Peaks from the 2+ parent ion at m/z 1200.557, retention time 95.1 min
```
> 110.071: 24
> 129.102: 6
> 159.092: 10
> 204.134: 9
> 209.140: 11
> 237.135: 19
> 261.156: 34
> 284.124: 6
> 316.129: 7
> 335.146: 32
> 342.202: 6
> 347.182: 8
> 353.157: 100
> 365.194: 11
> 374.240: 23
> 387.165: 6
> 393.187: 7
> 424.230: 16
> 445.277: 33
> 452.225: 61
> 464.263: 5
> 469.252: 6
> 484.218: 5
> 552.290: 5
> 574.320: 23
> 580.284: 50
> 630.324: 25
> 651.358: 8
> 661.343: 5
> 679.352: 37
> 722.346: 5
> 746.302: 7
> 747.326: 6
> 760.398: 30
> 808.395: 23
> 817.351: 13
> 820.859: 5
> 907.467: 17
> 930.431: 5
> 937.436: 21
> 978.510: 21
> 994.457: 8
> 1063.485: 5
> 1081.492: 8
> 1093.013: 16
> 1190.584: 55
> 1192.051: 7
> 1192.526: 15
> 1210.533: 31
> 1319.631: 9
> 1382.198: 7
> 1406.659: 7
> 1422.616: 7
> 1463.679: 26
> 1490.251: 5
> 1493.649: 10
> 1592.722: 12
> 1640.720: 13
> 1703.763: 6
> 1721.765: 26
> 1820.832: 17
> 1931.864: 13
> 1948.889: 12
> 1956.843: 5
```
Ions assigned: b3 = 353.16, b4 = 452.23, y11 = 1190.58, b5 = 580.28, b6 = 679.35, y3 = 261.16, y5 = 445.28, b3-18 = 335.15, b11 = 1210.53, y7 = 760.40, y14 = 1463.68, y16 = 1721.77, immonium H = 110.07, b7 = 808.40, y6 = 574.32, y4 = 374.24, y9 = 978.51, b8 = 937.44, int HV = 237.14, y17 = 1820.83, y8 = 907.47, y20^2 = 1093.01, a4 = 424.23, b11-18 = 1192.53, b15 = 1640.72, y18-17 = 1931.86, y15 = 1592.72, y18 = 1948.89, int QHV = 365.19, int HV-28 = 209.14, immonium W = 159.09, b14 = 1493.65, y12 = 1319.63, y2 = 204.13, a6 = 651.36, b9 = 994.46, b10 = 1081.49, y13 = 1406.66, parent-17^2 = 1192.05, b13 = 1422.62, int WE = 316.13, int PDA = 284.12, b14^2 = 747.33, int WEA = 387.17, y1-18 = 129.10, y16-18 = 1703.76, a5 = 552.29, b10-18 = 1063.49, b15^2 = 820.86, b6-18 = 661.34, int HVQV = 464.26
Suggested sequence: SQHVQVEEGSEPDAFWEALGGK, 99%
Molecular formula: C105H154N28O37 | Share of listed intensity explained: 90% | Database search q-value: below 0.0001 | Source protein: Gelsolin (Gsn, P13020) | Order not fixed by the main ion series: S1-Q2, P12-D13, G21-K22

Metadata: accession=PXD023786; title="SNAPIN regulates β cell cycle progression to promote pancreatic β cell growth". Species: Mus musculus. The study asks how SNAPIN promotes pancreatic beta cell growth. Flag-tagged SNAPIN or an empty vector was expressed in mouse Min6 beta cells and immunoprecipitated with Flag beads in triplicate, and the bound proteins were identified by LC-MS/MS to find SNAPIN-interacting proteins. Experimental condition: strain: Min6; material: pancreatic beta cell line cells; treatment: anti-Flag pull-down; extract: Flag immunoprecipitation eluate. Proteolysis: trypsin. Spectra were recorded on Orbitrap Fusion Lumos using HCD fragmentation.